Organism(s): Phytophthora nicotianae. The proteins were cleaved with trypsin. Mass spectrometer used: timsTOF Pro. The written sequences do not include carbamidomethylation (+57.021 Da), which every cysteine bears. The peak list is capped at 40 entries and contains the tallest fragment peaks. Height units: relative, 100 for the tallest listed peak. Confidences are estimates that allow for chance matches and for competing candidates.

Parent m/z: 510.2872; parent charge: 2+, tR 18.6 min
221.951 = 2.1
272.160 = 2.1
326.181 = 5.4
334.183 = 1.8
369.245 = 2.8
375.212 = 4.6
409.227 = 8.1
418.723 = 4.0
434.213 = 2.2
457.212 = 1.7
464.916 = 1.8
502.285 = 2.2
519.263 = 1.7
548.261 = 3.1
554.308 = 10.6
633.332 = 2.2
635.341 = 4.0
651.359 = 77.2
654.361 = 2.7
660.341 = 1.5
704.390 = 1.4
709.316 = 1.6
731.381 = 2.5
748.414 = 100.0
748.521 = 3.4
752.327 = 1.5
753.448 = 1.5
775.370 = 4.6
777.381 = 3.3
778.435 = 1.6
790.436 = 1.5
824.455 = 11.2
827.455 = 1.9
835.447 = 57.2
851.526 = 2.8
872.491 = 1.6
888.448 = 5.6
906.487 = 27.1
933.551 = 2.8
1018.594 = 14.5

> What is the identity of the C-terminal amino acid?
R, that is, arginine.

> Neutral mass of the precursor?
It is 1018.560 Da, since (m/z − 1.00728) × 2 gives that value.

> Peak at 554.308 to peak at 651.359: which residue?
Between the peaks lies a gap of 97.051, matching proline (P), for which the residue mass is 97.053.

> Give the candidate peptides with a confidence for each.
* LASPPEHLR, very strong

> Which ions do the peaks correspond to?
272.160 is b3; 326.181 is y5^2; 409.227 is y7-H2O^2; 554.308 is y4; 651.359 is y5; 731.381 is y6-NH3; 748.414 is y6; 827.455 is b8-H2O; 835.447 is y7; 906.487 is y8

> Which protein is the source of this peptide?
Annexin (Annexin) Family (AM587_10009656, A0A0W8CHU2), residues 208 to 216 (shared; other genes: 2).